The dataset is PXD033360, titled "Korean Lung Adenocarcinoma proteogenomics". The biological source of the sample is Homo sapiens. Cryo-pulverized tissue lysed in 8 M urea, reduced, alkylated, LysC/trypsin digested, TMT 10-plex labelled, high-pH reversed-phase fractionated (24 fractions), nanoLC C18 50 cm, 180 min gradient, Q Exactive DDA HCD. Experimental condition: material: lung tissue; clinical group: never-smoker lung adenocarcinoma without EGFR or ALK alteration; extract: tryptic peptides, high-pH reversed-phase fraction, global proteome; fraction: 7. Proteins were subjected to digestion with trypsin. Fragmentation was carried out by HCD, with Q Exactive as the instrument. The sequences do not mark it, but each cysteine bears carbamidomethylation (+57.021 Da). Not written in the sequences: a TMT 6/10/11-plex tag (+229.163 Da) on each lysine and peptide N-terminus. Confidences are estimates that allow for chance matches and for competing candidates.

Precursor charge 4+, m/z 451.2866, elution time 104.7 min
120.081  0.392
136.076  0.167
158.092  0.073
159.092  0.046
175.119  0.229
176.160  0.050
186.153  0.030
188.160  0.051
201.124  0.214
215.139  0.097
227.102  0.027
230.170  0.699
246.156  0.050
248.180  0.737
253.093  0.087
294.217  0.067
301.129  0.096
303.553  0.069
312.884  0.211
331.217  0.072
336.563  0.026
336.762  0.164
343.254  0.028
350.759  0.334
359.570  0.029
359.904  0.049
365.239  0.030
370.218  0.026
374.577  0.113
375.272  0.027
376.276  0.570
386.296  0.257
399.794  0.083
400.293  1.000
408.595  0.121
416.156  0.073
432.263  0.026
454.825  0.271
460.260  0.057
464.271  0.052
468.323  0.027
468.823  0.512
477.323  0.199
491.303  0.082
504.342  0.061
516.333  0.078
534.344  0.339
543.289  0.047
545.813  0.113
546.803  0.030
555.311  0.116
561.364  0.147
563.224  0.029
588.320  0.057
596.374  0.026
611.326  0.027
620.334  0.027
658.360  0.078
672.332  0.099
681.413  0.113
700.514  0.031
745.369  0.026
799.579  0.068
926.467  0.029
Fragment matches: y1 (376.276), y2 (477.323), y3 (534.344), y4 (681.413), b1^2 (294.217), b2 (700.514), b2^2 (350.759), b3 (799.579), b3^2 (400.293), b4^2 (468.823), b4^3 (312.884), b5^2 (504.342), b5^3 (336.563), b6^2 (561.364), b6^3 (374.577), y3-H2O (516.333), imm(F) (120.081), whole tag (230.170)
First choice: KLVHANFGTK
Confidence: 0.99
Modified residues: only the fixed ones
Chemical formula: C75[13C]12H143N18[15N]3O19
Theoretical neutral mass: 1801.1183 Da
Matched intensity: 54%
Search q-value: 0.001
From protein: Transferrin receptor protein 1 (TFRC, P02786)
Species: Homo sapiens
Neutral mass: 1801.117 Da
Specificity: one end was not made by the enzyme